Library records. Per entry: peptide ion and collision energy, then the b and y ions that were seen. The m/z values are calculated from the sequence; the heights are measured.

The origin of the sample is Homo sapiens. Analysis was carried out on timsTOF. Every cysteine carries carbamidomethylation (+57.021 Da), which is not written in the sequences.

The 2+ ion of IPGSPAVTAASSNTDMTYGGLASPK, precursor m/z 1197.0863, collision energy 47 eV
331.198=62% = y(3)
402.235=21% = y(4)
794.441=65% = b(9)
865.478=96% = b(10)
1039.542=100% = b(12)
1369.659=82% = b(15)

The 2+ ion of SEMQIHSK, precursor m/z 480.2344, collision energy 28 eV
217.082=31% = b(2)
371.204=40% = y(3)
484.288=66% = y(4)
589.265=52% = b(5)
612.346=100% = y(5)
743.387=35% = y(6)
813.356=47% = b(7)

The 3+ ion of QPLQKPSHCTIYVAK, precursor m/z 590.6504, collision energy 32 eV
218.150=40% = y(2)
317.218=79% = y(3)
339.203=65% = b(3)
427.726=68% = y(7)++
458.754=87% = b(8)++
480.282=70% = y(4)
496.255=100% = y(8)++
588.298=75% = y(10)++
593.366=62% = y(5)
652.345=87% = y(11)++
694.413=40% = y(6)
716.374=67% = y(12)++
776.901=70% = b(13)++
812.419=66% = b(14)++
821.443=59% = y(14)++
854.444=48% = y(7)
991.503=35% = y(8)
1078.535=38% = y(9)
1175.588=23% = y(10)

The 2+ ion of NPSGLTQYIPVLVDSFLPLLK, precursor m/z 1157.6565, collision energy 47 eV
299.135=12% = b(3)
356.156=27% = b(4)
469.241=27% = b(5)
470.334=96% = y(4)
570.288=26% = b(6)
583.418=19% = y(5)
698.347=21% = b(7)
817.518=25% = y(7)
861.410=66% = b(8)
932.545=42% = y(8)
974.494=100% = b(9)
1031.614=11% = y(9)
1071.547=14% = b(10)
1144.698=17% = y(10)
1170.615=15% = b(11)
1283.699=16% = b(12)
1340.819=35% = y(12)
1453.903=13% = y(13)
1616.966=26% = y(14)

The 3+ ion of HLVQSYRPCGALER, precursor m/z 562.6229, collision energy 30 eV
251.150=6% = b(2)
350.219=20% = b(3)
401.697=15% = y(7)++
442.741=13% = b(7)++
478.277=7% = b(4)
479.748=13% = y(8)++
488.283=6% = y(4)
545.304=17% = y(5)
561.280=15% = y(9)++
565.309=11% = b(5)
604.796=17% = y(10)++
635.311=14% = b(11)++
668.825=31% = y(11)++
718.359=100% = y(12)++
756.375=9% = b(13)++
774.901=44% = y(13)++
802.388=14% = y(7)
958.489=11% = y(8)

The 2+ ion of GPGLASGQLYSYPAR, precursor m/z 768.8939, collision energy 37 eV
325.187=56% = b(4)
343.209=25% = y(3)
396.224=52% = b(5)
483.256=100% = b(6)
506.272=24% = y(4)
540.278=70% = b(7)
593.304=88% = y(5)
668.336=33% = b(8)
756.367=29% = y(6)
781.420=64% = b(9)
869.452=54% = y(7)
944.484=41% = b(10)
997.510=50% = y(8)
1031.516=61% = b(11)
1054.532=26% = y(9)
1141.564=60% = y(10)
1194.579=21% = b(12)
1212.601=23% = y(11)
1362.669=19% = b(14)
1382.706=21% = y(13)

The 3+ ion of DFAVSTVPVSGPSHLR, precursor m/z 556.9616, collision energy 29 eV
263.103=32% = b(2)
334.140=100% = b(3)
377.204=15% = y(7)++
426.738=29% = y(8)++
433.208=44% = b(4)
475.264=83% = y(9)++
512.294=18% = y(4)
520.240=15% = b(5)
524.799=28% = y(10)++
609.347=33% = y(5)
618.838=29% = y(12)++
666.368=38% = y(6)
668.373=46% = y(13)++
703.891=14% = y(14)++
720.356=24% = b(7)
753.400=21% = y(7)
852.469=24% = y(8)
949.521=45% = y(9)
1048.590=14% = y(10)
1236.670=18% = y(12)

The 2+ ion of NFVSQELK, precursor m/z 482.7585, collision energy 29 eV
262.119=30% = b(2)
361.187=14% = b(3)
389.239=44% = y(3)
517.298=17% = y(4)
604.330=49% = y(5)
703.398=100% = y(6)
705.320=40% = b(6)
850.467=17% = y(7)

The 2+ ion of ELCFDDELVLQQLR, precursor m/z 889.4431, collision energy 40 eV
288.203=94% = y(2)
403.165=28% = b(3)
416.262=49% = y(3)
544.320=74% = y(4)
550.233=25% = b(4)
657.404=100% = y(5)
665.260=43% = b(5)
756.473=67% = y(6)
780.287=82% = b(6)
869.557=45% = y(7)
909.329=92% = b(7)
998.599=25% = y(8)
1022.414=21% = b(8)
1113.626=25% = y(9)
1121.482=48% = b(9)
1228.653=40% = y(10)
1234.566=64% = b(10)
1375.722=42% = y(11)
1535.752=26% = y(12)

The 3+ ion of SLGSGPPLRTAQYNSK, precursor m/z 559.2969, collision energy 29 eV
234.145=49% = y(2)
258.145=59% = b(3)
511.251=54% = y(4)
596.304=42% = b(7)
664.852=80% = b(13)++
666.357=97% = y(12)++
709.873=100% = y(13)++
710.347=17% = y(6)
738.384=56% = y(14)++
765.389=63% = b(15)++

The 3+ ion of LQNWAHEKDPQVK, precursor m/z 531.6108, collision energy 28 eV
356.193=19% = b(3)
375.688=41% = b(6)++
440.209=31% = b(7)++
471.293=74% = y(4)
490.762=60% = y(8)++
526.280=56% = y(9)++
561.770=44% = b(9)++
586.320=20% = y(5)
619.320=42% = y(10)++
674.326=33% = b(11)++
676.341=100% = y(11)++
714.414=8% = y(6)
723.860=27% = b(12)++
740.371=46% = y(12)++
843.457=21% = y(7)
980.516=21% = y(8)
1051.553=16% = y(9)

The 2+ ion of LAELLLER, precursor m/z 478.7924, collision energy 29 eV
304.162=37% = y(2)
314.171=21% = b(3)
417.246=54% = y(3)
427.255=45% = b(4)
530.330=100% = y(4)
643.414=30% = y(5)
772.456=51% = y(6)
843.493=55% = y(7)